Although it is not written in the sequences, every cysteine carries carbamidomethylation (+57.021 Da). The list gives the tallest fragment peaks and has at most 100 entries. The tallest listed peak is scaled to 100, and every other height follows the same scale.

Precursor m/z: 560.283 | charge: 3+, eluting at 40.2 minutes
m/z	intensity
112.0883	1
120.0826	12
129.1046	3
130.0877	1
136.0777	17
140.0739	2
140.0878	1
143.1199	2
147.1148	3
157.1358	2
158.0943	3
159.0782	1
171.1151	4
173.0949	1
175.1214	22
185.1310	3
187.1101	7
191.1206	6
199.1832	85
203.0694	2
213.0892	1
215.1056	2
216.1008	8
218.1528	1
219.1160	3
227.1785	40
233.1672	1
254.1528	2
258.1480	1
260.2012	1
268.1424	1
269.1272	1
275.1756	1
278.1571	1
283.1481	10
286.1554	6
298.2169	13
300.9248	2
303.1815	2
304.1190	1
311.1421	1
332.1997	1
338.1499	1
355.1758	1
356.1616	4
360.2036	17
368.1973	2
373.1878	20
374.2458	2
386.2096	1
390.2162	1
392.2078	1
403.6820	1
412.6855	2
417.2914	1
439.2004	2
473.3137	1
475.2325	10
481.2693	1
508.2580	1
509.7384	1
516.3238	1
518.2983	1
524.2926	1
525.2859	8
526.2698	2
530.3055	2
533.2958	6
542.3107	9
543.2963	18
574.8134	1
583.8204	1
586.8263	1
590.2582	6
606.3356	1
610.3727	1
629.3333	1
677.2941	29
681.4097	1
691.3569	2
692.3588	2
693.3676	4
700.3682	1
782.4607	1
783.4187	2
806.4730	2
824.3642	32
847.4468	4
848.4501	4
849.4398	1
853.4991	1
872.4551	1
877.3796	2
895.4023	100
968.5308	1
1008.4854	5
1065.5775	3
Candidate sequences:
1) YFSDTPDATAHVNLK [90%]
Intensity explained: 12% | Backbone bonds with an ion: 12 of 14 | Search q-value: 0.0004 | Species: Carnobacterium divergens | Residues the ladder does not order: Y1-F2, S3-D4
Fragment assignments: 136.0777 Imm-Y, 120.0826 Imm-F, 283.1481 a2, 533.2958 y10++, 129.1046 y1-H2O, 1065.5775 y10, 147.1148 y1, 374.2458 y3, 311.1421 b2, 782.4607 y7, 610.3727 y5, 583.8204 y11++, 574.8134 y11-H2O++, 853.4991 y8, 524.2926 y10-H2O++, 130.0877 y1-NH3, 968.5308 y9, 681.4097 y6, 473.3137 y4, 260.2012 y2

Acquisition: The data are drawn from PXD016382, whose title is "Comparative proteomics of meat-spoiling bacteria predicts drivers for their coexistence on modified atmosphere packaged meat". Sample details: material: bacterial cells; medium: meat simulation medium; time: exponential growth phase. Protease: trypsin. Mass spectrometer: Q Exactive HF-X. Fragmentation method: HCD.